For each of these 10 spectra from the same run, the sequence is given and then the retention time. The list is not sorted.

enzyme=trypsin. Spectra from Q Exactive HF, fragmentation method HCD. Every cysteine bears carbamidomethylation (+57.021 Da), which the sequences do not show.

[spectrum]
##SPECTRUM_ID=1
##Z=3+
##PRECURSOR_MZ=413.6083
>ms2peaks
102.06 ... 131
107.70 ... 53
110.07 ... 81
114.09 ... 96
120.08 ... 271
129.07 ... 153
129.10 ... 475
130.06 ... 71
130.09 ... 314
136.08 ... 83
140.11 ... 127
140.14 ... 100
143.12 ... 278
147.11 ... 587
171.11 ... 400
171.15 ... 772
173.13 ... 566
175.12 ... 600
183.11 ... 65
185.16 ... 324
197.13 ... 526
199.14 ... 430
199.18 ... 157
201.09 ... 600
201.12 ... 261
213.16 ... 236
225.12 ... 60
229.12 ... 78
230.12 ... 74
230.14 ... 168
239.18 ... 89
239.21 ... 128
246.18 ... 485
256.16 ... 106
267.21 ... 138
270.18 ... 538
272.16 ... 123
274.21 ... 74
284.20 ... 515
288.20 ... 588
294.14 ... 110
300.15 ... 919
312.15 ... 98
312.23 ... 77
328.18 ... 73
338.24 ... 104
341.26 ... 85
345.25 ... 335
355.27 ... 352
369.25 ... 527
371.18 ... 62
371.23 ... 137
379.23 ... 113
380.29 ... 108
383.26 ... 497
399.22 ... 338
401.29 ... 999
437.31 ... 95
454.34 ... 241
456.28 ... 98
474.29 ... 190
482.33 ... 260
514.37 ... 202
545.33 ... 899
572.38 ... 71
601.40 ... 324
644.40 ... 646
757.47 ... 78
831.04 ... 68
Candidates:
#1 VVLGLIVAEVVK (99%)
Peak labels: 147.11 = y1, 246.18 = y2, 345.25 = y3, 173.13 = y3++, 474.29 = y4, 545.33 = y5, 644.40 = y6, 757.47 = y7, 199.14 = b2, 312.23 = b3, 369.25 = b4, 482.33 = b5, 129.10 = y1-H2O, 130.09 = y1-NH3, 456.28 = y4-H2O, 171.15 = a2, 341.26 = a4, 454.34 = a5, 270.18 = internal VLG, 284.20 = internal LGL, 300.15 = internal VAE, 328.18 = internal EVV, 383.26 = internal VLGL, 399.22 = internal VAEV, 102.06 = E immonium
Elution time: 25.7 minutes

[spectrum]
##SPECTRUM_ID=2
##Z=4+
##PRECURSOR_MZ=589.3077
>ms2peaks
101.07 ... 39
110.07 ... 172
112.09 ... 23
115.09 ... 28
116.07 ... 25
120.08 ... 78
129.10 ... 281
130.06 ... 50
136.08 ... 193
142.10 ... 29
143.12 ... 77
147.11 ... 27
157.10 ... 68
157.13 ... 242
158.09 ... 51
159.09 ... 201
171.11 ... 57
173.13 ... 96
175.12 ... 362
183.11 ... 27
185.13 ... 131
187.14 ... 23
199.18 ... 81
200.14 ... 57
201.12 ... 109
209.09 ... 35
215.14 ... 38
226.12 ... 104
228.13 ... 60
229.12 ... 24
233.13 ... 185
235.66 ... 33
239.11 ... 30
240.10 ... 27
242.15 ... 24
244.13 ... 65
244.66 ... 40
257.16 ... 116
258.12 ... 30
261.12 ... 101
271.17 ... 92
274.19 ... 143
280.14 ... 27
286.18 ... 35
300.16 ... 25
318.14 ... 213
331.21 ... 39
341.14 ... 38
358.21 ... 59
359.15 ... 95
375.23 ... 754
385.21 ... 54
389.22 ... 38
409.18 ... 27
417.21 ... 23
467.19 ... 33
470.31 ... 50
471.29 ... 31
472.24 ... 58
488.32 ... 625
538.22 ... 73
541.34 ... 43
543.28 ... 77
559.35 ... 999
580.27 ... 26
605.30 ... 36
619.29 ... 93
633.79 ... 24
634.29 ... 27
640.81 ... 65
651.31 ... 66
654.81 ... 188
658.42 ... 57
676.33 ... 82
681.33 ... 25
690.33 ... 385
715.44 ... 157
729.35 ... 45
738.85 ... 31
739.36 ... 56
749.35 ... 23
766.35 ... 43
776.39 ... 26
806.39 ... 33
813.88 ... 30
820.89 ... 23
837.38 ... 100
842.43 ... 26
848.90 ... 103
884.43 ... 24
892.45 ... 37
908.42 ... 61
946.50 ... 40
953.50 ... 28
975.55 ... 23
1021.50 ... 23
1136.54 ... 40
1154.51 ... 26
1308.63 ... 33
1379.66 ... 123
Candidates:
#1 DKDLAWIEEHAAPYGVALTVR (99%)
Peak labels: 175.12 = y1, 274.19 = y2, 375.23 = y3, 488.32 = y4, 244.66 = y4++, 559.35 = y5, 658.42 = y6, 715.44 = y7, 975.55 = y9, 244.13 = b2, 359.15 = b3, 472.24 = b4, 543.28 = b5, 729.35 = b6, 842.43 = b7, 619.29 = b10++, 654.81 = b11++, 1379.66 = b12, 690.33 = b12++, 738.85 = b13++, 848.90 = b15++, 158.09 = y1-NH3, 257.16 = y2-NH3, 358.21 = y3-NH3, 470.31 = y4-H2O, 471.29 = y4-NH3, 235.66 = y4-H2O++, 541.34 = y5-H2O, 271.17 = y5-H2O++, 226.12 = b2-H2O, 341.14 = b3-H2O, 681.33 = b12-H2O++, 129.10 = internal GV-CO, 143.12 = internal VA-CO, 157.10 = internal GV, 157.13 = internal LA-CO, 171.11 = internal VA, 173.13 = internal TV-CO, 183.11 = internal TV-H2O, 185.13 = internal LA, 187.14 = internal LT-CO, 201.12 = internal TV, 215.14 = internal LT, 228.13 = internal GVA, 229.12 = internal DL, 233.13 = internal PY-CO, 258.12 = internal AW, 261.12 = internal PY, 280.14 = internal HAA, 286.18 = internal ALT, 300.16 = internal DLA, 318.14 = internal PYG, 409.18 = internal EHAA, 417.21 = internal PYGV, 467.19 = internal EEHA, 110.07 = H immonium, 112.09 = R-NH3 immonium, 136.08 = Y immonium, 159.09 = W immonium
Elution time: 21.9 minutes

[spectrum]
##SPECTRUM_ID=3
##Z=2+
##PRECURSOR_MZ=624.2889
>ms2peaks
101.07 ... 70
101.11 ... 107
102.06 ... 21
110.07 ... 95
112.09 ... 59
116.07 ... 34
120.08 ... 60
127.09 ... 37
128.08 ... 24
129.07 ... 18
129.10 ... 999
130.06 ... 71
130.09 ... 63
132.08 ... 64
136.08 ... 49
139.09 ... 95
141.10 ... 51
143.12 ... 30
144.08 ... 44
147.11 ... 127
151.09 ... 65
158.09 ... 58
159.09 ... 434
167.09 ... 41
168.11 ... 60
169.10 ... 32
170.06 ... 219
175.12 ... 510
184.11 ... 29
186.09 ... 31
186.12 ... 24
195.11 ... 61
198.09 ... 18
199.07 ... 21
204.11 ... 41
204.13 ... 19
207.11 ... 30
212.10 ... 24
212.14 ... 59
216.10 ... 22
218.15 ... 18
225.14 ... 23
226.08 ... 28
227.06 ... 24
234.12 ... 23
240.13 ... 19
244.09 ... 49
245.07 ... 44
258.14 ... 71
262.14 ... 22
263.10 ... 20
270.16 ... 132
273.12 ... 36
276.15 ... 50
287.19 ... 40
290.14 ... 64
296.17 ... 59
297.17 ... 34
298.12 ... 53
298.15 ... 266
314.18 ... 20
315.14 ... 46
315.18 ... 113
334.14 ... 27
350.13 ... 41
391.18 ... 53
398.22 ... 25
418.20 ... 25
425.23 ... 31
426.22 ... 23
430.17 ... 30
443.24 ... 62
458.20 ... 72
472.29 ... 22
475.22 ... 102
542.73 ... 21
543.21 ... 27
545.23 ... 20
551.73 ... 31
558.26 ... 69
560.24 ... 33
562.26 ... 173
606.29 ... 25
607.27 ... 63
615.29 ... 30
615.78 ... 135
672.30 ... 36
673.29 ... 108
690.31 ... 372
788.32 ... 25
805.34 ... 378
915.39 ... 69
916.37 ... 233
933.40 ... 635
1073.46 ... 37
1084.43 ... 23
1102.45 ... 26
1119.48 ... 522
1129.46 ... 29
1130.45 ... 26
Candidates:
#1 KWQDQSGQDR (99%)
Peak labels: 175.12 = y1, 290.14 = y2, 418.20 = y3, 475.22 = y4, 562.26 = y5, 690.31 = y6, 805.34 = y7, 933.40 = y8, 1119.48 = y9, 560.24 = y9++, 315.18 = b2, 443.24 = b3, 558.26 = b4, 1073.46 = b9, 158.09 = y1-NH3, 273.12 = y2-NH3, 458.20 = y4-NH3, 545.23 = y5-NH3, 672.30 = y6-H2O, 673.29 = y6-NH3, 788.32 = y7-NH3, 915.39 = y8-H2O, 916.37 = y8-NH3, 1102.45 = y9-NH3, 551.73 = y9-NH3++, 297.17 = b2-H2O, 298.15 = b2-NH3, 425.23 = b3-H2O, 426.22 = b3-NH3, 101.11 = a1, 287.19 = a2, 615.29 = parent-H2O++, 615.78 = parent-NH3++, 186.09 = internal GQ, 198.09 = internal QS-H2O, 216.10 = internal QS, 244.09 = internal QD, 315.14 = internal WQ, 430.17 = internal WQD, 101.07 = Q immonium, 112.09 = R-NH3 immonium, 159.09 = W immonium
Elution time: 7.9 minutes

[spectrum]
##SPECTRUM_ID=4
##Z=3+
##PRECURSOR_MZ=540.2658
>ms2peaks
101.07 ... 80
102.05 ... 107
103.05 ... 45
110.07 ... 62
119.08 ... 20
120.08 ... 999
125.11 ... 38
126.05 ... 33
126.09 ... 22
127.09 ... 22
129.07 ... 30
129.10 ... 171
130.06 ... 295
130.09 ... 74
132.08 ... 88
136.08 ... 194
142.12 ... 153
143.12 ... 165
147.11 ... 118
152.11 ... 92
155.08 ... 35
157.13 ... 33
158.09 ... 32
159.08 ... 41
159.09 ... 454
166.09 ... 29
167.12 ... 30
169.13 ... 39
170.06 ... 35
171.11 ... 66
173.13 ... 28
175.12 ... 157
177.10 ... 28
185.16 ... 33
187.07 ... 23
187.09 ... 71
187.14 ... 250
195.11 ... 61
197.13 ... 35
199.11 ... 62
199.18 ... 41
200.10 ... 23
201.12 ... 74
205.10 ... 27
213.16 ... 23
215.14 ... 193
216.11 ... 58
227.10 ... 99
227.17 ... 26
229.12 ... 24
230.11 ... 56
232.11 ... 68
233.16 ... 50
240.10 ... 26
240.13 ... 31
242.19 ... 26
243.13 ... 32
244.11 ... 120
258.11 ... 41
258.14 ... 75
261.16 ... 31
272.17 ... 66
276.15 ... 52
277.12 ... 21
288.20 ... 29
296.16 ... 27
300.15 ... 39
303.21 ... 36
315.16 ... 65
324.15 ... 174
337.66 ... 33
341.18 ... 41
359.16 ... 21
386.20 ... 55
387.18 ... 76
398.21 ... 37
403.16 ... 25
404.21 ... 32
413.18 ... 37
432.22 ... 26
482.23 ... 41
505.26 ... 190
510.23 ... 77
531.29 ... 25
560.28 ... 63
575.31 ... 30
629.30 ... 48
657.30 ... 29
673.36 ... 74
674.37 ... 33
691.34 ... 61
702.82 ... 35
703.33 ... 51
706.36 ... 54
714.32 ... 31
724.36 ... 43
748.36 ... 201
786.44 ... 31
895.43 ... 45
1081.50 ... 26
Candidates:
#1 LTPPEWFGWTQEK (99%)
Peak labels: 147.11 = y1, 276.15 = y2, 404.21 = y3, 505.26 = y4, 691.34 = y5, 748.36 = y6, 895.43 = y7, 1081.50 = y8, 702.82 = y11++, 215.14 = b2, 724.36 = b6, 129.10 = y1-H2O, 130.09 = y1-NH3, 258.14 = y2-H2O, 386.20 = y3-H2O, 387.18 = y3-NH3, 337.66 = y5-NH3++, 197.13 = b2-H2O, 706.36 = b6-H2O, 187.14 = a2, 167.12 = internal PP-CO, 171.11 = internal TP-CO, 177.10 = internal FG-CO, 195.11 = internal PP, 199.11 = internal TP, 205.10 = internal FG, 216.11 = internal GW-CO, 227.10 = internal PE, 230.11 = internal TQ, 240.10 = internal QE-H2O, 244.11 = internal GW, 258.11 = internal QE, 296.16 = internal TPP, 324.15 = internal PPE, 359.16 = internal TQE, 413.18 = internal PEW, 510.23 = internal PPEW, 657.30 = internal PPEWF, 714.32 = internal PPEWFG, 101.07 = Q immonium, 102.05 = E immonium, 120.08 = F immonium, 159.09 = W immonium
Elution time: 23.4 minutes

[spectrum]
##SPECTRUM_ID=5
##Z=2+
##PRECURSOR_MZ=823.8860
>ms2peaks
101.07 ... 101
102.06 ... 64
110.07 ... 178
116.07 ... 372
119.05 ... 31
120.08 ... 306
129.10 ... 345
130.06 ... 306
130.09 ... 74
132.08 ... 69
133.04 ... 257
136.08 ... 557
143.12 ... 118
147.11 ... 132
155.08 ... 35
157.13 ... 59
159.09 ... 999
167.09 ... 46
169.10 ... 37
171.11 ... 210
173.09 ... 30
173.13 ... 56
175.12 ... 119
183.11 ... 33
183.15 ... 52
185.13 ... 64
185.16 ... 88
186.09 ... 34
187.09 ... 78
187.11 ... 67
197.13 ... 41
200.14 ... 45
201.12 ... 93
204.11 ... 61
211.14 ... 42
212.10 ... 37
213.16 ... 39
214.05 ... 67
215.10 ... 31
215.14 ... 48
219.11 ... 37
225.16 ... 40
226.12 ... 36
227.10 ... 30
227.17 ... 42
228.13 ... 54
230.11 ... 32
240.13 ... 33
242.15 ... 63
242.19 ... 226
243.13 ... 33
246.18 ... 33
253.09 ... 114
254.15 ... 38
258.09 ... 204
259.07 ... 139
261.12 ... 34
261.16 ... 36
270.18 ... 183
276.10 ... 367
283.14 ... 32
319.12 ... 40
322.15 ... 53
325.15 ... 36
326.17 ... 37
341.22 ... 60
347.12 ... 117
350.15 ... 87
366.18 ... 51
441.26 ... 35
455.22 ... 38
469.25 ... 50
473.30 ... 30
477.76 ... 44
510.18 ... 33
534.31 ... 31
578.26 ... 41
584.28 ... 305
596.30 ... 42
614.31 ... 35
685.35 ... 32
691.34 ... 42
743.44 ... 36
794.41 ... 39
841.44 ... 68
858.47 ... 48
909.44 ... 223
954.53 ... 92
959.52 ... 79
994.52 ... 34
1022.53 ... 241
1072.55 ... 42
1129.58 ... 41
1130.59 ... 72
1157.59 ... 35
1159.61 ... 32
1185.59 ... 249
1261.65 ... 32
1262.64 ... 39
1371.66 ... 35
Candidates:
#1 AFLHDPLDIYWCP (99%)
Peak labels: 116.07 = y1, 276.10 = y2, 219.11 = b2, 469.25 = b4, 584.28 = b5, 909.44 = b8, 455.22 = b8++, 1022.53 = b9, 1185.59 = b10, 1371.66 = b11, 258.09 = y2-H2O, 441.26 = a4, 1157.59 = a10, 183.15 = internal PL-CO, 211.14 = internal PL, 253.09 = internal HD, 261.16 = internal FL, 319.12 = internal WC-CO, 322.15 = internal YW-CO, 326.17 = internal DPL, 347.12 = internal WC, 350.15 = internal YW, 366.18 = internal LHD, 510.18 = internal YWC, 578.26 = internal DIYW, 110.07 = H immonium, 120.08 = F immonium, 133.04 = C(cam) immonium, 136.08 = Y immonium, 159.09 = W immonium
Elution time: 26.0 minutes

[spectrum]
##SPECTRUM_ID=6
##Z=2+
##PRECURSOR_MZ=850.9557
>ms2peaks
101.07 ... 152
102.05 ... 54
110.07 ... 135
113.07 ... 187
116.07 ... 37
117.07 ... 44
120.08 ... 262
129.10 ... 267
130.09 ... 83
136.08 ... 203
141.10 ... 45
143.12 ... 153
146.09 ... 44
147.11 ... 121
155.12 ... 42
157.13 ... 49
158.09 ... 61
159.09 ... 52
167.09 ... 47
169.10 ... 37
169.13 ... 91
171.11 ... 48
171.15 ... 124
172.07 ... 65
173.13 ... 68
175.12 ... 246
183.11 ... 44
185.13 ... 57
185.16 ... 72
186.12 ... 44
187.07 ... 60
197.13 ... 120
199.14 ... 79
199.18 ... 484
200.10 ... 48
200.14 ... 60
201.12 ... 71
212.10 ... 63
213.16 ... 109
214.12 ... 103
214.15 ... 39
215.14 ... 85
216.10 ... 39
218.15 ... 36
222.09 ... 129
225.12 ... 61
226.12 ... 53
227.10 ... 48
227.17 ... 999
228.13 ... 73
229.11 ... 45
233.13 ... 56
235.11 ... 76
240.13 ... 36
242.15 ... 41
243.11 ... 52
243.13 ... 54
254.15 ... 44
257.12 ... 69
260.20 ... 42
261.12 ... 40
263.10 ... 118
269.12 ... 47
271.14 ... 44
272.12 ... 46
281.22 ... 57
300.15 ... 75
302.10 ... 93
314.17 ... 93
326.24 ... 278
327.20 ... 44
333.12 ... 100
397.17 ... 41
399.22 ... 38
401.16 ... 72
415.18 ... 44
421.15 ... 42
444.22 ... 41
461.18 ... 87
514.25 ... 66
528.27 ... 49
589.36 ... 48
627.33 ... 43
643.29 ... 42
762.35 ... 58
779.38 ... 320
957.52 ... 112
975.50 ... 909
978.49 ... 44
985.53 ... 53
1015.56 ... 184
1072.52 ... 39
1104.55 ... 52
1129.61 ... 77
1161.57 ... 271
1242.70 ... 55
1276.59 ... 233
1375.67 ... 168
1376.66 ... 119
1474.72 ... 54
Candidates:
#1 ILVVDGEPVPYCLAR (99%)
Peak labels: 175.12 = y1, 779.38 = y6, 975.50 = y8, 1104.55 = y9, 1161.57 = y10, 1276.59 = y11, 1375.67 = y12, 1474.72 = y13, 227.17 = b2, 326.24 = b3, 158.09 = y1-NH3, 762.35 = y6-NH3, 199.18 = a2, 157.13 = internal LA-CO, 169.13 = internal PV-CO, 171.15 = internal VV-CO, 185.13 = internal LA, 185.16 = internal LV-CO, 187.07 = internal GE, 197.13 = internal PV, 199.14 = internal VV, 213.16 = internal LV, 227.10 = internal EP, 233.13 = internal PY-CO, 261.12 = internal PY, 272.12 = internal VDG, 302.10 = internal DGE, 314.17 = internal VVD, 401.16 = internal VDGE, 421.15 = internal PYC, 102.05 = E immonium, 136.08 = Y immonium
Elution time: 20.6 minutes

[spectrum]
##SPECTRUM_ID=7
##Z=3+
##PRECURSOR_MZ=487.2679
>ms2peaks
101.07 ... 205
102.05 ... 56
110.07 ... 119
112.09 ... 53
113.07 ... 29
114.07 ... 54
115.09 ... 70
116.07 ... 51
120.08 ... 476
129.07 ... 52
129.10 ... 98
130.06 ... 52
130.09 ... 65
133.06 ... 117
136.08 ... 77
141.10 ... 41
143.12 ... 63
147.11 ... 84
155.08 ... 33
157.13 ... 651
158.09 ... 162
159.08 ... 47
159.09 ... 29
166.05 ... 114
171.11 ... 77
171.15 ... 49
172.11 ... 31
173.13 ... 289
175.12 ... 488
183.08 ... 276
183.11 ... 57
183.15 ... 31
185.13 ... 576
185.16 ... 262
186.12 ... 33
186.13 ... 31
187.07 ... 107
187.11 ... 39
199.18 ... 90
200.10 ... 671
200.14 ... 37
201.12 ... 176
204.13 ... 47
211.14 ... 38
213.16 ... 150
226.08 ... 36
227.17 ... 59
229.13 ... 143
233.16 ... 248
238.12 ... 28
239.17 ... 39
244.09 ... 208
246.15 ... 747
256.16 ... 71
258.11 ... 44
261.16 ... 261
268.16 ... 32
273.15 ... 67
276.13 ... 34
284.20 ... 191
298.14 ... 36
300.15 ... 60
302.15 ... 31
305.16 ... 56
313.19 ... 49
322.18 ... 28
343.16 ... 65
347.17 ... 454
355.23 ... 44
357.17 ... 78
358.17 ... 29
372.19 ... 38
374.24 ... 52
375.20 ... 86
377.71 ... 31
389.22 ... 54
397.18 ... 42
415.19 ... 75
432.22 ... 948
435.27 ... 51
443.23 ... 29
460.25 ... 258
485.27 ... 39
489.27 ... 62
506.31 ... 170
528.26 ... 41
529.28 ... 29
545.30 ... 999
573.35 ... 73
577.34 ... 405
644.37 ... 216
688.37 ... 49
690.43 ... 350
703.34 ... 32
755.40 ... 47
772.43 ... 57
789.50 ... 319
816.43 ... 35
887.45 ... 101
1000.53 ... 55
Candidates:
#1 AQFLIDQVLGEAR (99%)
Peak labels: 175.12 = y1, 246.15 = y2, 375.20 = y3, 432.22 = y4, 545.30 = y5, 273.15 = y5++, 644.37 = y6, 772.43 = y7, 887.45 = y8, 1000.53 = y9, 200.10 = b2, 347.17 = b3, 460.25 = b4, 816.43 = b7, 158.09 = y1-NH3, 229.13 = y2-NH3, 358.17 = y3-NH3, 415.19 = y4-NH3, 755.40 = y7-NH3, 377.71 = y7-H2O++, 183.08 = b2-NH3, 443.23 = b4-NH3, 172.11 = a2, 143.12 = internal LG-CO, 159.08 = internal GE-CO, 171.11 = internal LG, 185.16 = internal VL-CO, 187.07 = internal GE, 199.18 = internal LI-CO, 213.16 = internal VL, 227.17 = internal LI, 233.16 = internal FL-CO, 244.09 = internal DQ, 258.11 = internal GEA, 261.16 = internal FL, 276.13 = internal QF, 300.15 = internal LGE, 343.16 = internal DQV, 357.17 = internal IDQ, 374.24 = internal FLI, 389.22 = internal QFL, 489.27 = internal FLID, 101.07 = Q immonium, 102.05 = E immonium, 112.09 = R-NH3 immonium, 120.08 = F immonium
Elution time: 23.6 minutes

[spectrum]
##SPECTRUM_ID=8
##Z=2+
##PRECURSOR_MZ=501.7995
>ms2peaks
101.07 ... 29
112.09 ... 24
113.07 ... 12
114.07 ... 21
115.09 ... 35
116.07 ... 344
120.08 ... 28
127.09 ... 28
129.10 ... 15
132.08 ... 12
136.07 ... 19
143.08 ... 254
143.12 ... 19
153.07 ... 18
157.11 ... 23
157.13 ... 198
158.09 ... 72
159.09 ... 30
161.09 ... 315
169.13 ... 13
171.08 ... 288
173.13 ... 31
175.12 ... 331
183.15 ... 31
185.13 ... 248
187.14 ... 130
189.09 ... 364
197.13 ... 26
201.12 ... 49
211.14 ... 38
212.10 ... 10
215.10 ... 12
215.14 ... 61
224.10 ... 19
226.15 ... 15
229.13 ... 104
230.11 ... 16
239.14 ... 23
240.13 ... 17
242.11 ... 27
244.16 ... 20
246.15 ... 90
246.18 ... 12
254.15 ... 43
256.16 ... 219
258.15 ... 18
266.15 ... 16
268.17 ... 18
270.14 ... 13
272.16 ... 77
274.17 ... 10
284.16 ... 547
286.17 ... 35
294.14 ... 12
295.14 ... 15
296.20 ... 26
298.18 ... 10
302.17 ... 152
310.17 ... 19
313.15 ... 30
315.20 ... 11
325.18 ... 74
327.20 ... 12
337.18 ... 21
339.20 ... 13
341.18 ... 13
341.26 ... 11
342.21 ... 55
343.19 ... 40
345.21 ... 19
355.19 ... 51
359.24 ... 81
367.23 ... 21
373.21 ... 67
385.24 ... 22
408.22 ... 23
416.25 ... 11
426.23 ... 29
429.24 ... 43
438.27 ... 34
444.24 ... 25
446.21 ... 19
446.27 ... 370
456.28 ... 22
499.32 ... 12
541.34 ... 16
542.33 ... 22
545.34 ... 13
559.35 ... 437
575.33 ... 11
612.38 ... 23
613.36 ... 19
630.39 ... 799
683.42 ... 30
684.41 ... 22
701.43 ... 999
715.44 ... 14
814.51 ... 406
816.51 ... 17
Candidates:
#1 STLAALSLAR (99%)
Peak labels: 175.12 = y1, 246.15 = y2, 359.24 = y3, 446.27 = y4, 559.35 = y5, 630.39 = y6, 701.43 = y7, 814.51 = y8, 189.09 = b2, 302.17 = b3, 373.21 = b4, 444.24 = b5, 157.11 = y1-H2O, 158.09 = y1-NH3, 229.13 = y2-NH3, 342.21 = y3-NH3, 429.24 = y4-NH3, 541.34 = y5-H2O, 542.33 = y5-NH3, 612.38 = y6-H2O, 613.36 = y6-NH3, 683.42 = y7-H2O, 684.41 = y7-NH3, 171.08 = b2-H2O, 284.16 = b3-H2O, 355.19 = b4-H2O, 426.23 = b5-H2O, 161.09 = a2, 274.17 = a3, 345.21 = a4, 416.25 = a5, 115.09 = internal AA-CO, 143.08 = internal AA, 157.13 = internal LA-CO, 173.13 = internal LS-CO, 185.13 = internal LA, 187.14 = internal TL-CO, 197.13 = internal TL-H2O, 201.12 = internal LS, 215.14 = internal TL, 254.15 = internal ALS-H2O, 256.16 = internal LAA, 268.17 = internal TLA-H2O, 272.16 = internal ALS, 286.17 = internal TLA, 343.19 = internal AALS, 385.24 = internal ALSL, 112.09 = R-NH3 immonium
Elution time: 17.6 minutes

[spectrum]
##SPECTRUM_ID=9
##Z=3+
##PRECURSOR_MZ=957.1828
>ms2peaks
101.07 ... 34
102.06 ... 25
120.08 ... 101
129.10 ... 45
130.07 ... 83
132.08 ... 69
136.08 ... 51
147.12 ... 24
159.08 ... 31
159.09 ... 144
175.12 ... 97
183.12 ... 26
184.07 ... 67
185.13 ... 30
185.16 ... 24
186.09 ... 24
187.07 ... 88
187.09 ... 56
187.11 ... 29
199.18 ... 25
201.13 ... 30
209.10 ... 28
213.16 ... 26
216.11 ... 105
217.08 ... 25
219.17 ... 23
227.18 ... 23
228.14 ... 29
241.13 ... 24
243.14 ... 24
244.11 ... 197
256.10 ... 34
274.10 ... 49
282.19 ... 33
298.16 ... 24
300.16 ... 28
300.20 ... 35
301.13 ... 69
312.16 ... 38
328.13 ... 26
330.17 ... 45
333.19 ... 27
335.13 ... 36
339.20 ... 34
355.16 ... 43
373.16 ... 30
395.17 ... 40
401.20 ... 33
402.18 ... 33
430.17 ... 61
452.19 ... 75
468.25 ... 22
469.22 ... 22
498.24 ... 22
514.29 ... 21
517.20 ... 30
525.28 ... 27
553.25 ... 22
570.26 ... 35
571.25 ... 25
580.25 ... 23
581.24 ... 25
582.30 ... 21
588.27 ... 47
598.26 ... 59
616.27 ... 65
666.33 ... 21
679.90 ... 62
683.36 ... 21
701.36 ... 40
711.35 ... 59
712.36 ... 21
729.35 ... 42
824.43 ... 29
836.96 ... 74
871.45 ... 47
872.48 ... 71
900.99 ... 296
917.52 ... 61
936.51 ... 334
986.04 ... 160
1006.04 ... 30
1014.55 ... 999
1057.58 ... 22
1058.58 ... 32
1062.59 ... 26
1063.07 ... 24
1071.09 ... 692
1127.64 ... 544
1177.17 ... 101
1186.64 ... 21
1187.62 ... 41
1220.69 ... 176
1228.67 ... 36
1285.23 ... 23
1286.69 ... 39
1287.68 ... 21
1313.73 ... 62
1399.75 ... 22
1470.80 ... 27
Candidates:
#1 GWGESVIIGVAGAGQEIATRPFQLVTGR (99%)
Peak labels: 175.12 = y1, 333.19 = y3, 917.52 = y8, 679.90 = y12++, 836.96 = y15++, 872.48 = y16++, 900.99 = y17++, 936.51 = y18++, 986.04 = y19++, 1014.55 = y20++, 1071.09 = y21++, 1127.64 = y22++, 1177.17 = y23++, 1220.69 = y24++, 1313.73 = y26++, 244.11 = b2, 301.13 = b3, 430.17 = b4, 517.20 = b5, 616.27 = b6, 1228.67 = y11-NH3, 1470.80 = y13-NH3, 1006.04 = y20-NH3++, 1062.59 = y21-NH3++, 598.26 = b6-H2O, 711.35 = b7-H2O, 824.43 = b8-H2O, 216.11 = a2, 588.27 = a6, 186.09 = internal GQ, 274.10 = internal GES, 120.08 = F immonium, 159.09 = W immonium
Elution time: 27.2 minutes

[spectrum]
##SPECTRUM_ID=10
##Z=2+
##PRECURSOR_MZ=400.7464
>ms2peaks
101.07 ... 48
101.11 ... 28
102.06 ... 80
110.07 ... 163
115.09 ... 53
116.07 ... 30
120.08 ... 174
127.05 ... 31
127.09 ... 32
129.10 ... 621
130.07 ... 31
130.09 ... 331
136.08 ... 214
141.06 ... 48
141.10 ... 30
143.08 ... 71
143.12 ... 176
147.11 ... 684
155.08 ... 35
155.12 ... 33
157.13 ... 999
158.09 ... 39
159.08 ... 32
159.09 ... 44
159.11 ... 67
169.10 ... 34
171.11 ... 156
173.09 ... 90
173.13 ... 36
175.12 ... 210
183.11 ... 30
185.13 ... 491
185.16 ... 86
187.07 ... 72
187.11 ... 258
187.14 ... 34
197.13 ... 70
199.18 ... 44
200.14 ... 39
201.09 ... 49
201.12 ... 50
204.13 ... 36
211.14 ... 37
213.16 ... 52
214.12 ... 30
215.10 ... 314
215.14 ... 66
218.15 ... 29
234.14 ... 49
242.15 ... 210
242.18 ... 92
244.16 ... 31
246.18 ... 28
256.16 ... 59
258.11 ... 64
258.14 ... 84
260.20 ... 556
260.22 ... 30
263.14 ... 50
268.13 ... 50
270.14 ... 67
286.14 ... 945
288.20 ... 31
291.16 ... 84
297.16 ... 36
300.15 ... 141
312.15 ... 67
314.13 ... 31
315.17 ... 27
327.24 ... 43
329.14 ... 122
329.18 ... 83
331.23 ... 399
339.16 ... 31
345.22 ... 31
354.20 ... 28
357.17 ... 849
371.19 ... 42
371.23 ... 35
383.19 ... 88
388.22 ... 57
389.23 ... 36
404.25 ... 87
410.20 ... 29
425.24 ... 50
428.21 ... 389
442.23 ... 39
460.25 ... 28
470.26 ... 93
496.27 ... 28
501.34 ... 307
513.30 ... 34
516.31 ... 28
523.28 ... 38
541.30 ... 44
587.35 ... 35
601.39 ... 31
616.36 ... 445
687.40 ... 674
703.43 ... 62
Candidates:
#1 IADVAALK (95%)
Peak labels: 147.11 = y1, 260.20 = y2, 331.23 = y3, 501.34 = y5, 616.36 = y6, 687.40 = y7, 185.13 = b2, 300.15 = b3, 470.26 = b5, 541.30 = b6, 129.10 = y1-H2O, 130.09 = y1-NH3, 242.18 = y2-H2O, 523.28 = b6-H2O, 157.13 = a2, 513.30 = a6, 242.15 = internal VAA, 256.16 = internal AAL, 286.14 = internal ADV, 357.17 = internal ADVA, 101.11 = K immonium
Elution time: 13.9 minutes